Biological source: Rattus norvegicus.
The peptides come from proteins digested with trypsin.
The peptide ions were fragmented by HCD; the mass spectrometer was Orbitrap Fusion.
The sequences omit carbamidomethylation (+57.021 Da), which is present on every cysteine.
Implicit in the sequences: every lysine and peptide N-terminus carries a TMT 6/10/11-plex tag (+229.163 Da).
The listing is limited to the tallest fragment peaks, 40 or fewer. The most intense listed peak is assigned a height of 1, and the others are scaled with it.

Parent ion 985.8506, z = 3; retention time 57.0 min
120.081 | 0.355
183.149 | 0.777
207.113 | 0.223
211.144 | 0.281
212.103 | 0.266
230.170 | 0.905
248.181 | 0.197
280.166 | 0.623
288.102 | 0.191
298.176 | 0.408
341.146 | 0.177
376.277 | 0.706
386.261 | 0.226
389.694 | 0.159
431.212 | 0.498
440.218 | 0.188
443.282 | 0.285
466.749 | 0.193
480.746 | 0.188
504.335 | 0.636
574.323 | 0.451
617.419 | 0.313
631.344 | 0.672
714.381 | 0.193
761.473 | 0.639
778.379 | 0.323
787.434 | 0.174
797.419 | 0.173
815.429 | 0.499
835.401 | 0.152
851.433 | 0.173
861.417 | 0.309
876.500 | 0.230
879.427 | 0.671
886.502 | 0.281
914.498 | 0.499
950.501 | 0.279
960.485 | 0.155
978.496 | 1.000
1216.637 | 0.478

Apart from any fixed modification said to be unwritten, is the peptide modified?
Yes. Mods: oxidation on M6.

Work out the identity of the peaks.
376.277  y1+
504.335  y2+
617.419  y3+
761.473  y5+
876.500  y6+
1216.637  y9+
386.261  b2+
443.282  b3+
574.323  b4+
631.344  b5+
778.379  b6+
879.427  b7+
978.496  b8+
714.381  b6-CH4SO+
815.429  b7-CH4SO+
861.417  b7-H2O+
914.498  b8-CH4SO+
960.485  b8-H2O+
851.433  a7+
950.501  a8+
183.149  int PI-CO
211.144  int PI
212.103  int PN
280.166  int TVP-H2O
298.176  int TVP
341.146  int PNE
120.081  Imm-F
230.170  tag ion

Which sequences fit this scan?
1. GVGMGM(ox)TVPISFAVFPNEDGSLQK [0.99]

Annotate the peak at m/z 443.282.
The peak at m/z 443.282 is assigned to b3+, which represents the first 3 residues (GVG), charge 1+.

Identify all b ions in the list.
b2, b3, b4, b5, b6, b7 and b8.

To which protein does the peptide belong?
Heme-binding protein 1 (Hebp1, A0A9K3Y6Z3), residues 73 to 96.